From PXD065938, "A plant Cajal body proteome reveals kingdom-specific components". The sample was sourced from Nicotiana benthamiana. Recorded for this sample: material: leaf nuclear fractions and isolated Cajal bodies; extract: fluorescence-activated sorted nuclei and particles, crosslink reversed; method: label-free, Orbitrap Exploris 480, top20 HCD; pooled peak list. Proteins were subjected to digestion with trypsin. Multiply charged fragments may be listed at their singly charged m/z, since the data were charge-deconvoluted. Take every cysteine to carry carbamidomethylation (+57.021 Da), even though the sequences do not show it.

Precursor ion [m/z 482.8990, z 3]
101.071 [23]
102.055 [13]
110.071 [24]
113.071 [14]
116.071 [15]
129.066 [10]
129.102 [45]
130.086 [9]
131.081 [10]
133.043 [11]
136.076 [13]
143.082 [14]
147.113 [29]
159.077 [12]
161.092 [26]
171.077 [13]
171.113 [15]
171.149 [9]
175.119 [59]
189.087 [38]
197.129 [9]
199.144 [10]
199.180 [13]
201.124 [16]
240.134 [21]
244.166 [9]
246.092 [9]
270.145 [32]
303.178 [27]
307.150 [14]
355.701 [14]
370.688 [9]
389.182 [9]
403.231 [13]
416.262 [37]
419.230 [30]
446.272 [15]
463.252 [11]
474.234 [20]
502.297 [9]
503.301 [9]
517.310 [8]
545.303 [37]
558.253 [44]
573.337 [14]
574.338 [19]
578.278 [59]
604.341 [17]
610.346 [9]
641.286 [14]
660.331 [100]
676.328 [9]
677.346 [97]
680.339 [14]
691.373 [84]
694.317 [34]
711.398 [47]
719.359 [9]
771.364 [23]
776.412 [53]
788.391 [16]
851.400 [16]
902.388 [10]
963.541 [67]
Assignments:
y1 175.119
y2 303.178
y3 416.262
y4 545.303
y5 660.331
y6 788.391
b5 558.253
b8 902.388
y6-NH3 771.364
b2-H2O 240.134
b6-H2O 641.286
immonium Q 101.071
immonium E 102.055
Possible sequences:
  KEGQDTQDELQR 0.99
Modified residues: none
Share of listed intensity explained: 28%
Bond coverage: 7 of 11
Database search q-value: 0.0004